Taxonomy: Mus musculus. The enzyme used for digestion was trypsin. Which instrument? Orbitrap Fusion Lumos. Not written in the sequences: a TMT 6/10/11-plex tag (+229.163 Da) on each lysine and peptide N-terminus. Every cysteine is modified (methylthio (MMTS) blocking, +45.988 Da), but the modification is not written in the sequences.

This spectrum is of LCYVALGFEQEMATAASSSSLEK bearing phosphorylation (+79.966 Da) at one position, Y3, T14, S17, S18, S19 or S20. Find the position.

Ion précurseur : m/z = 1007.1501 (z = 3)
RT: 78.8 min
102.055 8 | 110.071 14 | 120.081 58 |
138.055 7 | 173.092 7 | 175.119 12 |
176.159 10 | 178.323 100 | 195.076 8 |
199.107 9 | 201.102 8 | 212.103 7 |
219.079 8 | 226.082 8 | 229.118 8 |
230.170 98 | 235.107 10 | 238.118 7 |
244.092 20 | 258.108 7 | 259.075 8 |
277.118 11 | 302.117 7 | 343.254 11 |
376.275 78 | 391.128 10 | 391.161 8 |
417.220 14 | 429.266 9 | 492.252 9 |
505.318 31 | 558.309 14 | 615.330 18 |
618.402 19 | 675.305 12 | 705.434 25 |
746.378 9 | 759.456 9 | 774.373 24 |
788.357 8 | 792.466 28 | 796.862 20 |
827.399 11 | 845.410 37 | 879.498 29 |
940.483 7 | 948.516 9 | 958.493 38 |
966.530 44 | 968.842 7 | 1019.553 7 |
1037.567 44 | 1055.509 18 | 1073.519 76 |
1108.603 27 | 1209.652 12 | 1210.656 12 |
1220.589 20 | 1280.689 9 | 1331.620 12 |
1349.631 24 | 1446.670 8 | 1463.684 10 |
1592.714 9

Y3 carries the modification: LCY[Phospho]VALGFEQEMATAASSSSLEK. What is seen for y10 at 1209.652 and y11 at 1280.689 fits Y3 and does not fit T14. Judged by y7 at 966.530, y8 at 1037.567 and y9 at 1108.603, the fit is to Y3 and not to S17. Ion(s) y6 at 879.498, y7 at 966.530 and y8 at 1037.567: match for Y3, no match for S18.

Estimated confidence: confident, 99%
What each peak is: [(102.055, "imm. E"), (120.081, "imm. F"), (230.170, "whole tag"), (343.254, "b1"), (376.275, "y1"), (492.252, "b2"), (505.318, "y2"), (618.402, "y3"), (705.434, "y4"), (792.466, "y5"), (879.498, "y6"), (948.516, "y7-18"), (966.530, "y7"), (1019.553, "y8-18"), (1037.567, "y8"), (1108.603, "y9"), (1209.652, "y10"), (1210.656, "y10 isotope"), (1280.689, "y11")]